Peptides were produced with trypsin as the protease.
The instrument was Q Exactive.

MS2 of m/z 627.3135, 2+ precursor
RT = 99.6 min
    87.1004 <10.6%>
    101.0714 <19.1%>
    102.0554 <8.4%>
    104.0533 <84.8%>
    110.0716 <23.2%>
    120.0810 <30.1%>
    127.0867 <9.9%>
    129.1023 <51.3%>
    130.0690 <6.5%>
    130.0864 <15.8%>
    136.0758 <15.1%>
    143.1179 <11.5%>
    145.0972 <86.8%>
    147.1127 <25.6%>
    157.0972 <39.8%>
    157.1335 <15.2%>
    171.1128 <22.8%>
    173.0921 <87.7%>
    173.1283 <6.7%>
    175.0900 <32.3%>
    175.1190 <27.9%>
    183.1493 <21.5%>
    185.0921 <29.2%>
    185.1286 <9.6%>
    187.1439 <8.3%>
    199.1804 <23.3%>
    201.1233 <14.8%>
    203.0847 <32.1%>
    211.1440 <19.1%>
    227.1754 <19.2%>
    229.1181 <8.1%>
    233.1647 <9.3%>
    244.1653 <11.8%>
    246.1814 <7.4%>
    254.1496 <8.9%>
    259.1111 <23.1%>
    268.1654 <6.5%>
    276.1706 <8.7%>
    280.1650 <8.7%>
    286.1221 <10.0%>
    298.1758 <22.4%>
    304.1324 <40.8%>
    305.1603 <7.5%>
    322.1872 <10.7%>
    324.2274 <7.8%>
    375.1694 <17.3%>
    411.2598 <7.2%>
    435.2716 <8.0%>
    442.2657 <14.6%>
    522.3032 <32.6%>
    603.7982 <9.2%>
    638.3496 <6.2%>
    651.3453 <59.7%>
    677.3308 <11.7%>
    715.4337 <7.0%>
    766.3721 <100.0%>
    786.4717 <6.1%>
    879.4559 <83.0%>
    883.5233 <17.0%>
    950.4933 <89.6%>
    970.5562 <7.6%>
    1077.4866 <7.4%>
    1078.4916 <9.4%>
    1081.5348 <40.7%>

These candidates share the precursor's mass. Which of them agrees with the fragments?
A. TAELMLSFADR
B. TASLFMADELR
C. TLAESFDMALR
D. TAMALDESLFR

D = TAMALDESLFR. Matched fragment ions of the b and y series: 3 for A, 3 for B, 1 for C and 12 for D.

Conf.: high
Peak annotations: y6 766.3721, y8 950.4933, b2 173.0921, a2 145.0972, immonium M 104.0533, y7 879.4559, y5 651.3453, b3 304.1324, y9 1081.5348, y4 522.3032, internal AM-CO 175.0900, internal AM 203.0847, immonium F 120.0810, y1 175.1190, b4 375.1694, internal AL-CO 157.1335, internal SL 201.1233, y2 322.1872, b3-H2O 286.1221, internal AL 185.1286, immonium E 102.0554, internal LD 229.1181, y3 435.2716, y2-NH3 305.1603, internal SL-CO 173.1283